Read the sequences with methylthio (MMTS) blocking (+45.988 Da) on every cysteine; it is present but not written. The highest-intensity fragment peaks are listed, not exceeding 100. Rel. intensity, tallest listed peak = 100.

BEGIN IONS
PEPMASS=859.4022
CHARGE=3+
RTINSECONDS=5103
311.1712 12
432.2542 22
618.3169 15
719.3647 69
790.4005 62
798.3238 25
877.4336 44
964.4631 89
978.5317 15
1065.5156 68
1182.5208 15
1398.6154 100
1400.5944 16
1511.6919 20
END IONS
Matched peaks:
- b12, 1398.6154
- y9, 964.4631
- y6, 719.3647
- y10, 1065.5156
- y7, 790.4005
- y8, 877.4336
- b7, 798.3238
- y3, 432.2542
- b13, 1511.6919
- y5, 618.3169
Suggested sequence: [-17.0265]-QLDNTNEIRDSELTSSATADREK
Reliability: fairly high
Precursor error: -5.8 ppm; Explained intensity: 90%; Precursor neutral mass: 2575.185 Da

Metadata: Source species: Saccharomyces cerevisiae. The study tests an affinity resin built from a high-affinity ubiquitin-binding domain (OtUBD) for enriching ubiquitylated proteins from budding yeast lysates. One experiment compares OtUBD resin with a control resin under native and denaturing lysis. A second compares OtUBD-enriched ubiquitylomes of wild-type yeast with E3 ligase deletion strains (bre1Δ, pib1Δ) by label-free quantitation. Recorded for this sample: material: whole cell lysate, affinity pulldown eluate; medium: YPD; time: mid-exponential phase. The proteins were cleaved with trypsin. Spectra were acquired on Q Exactive.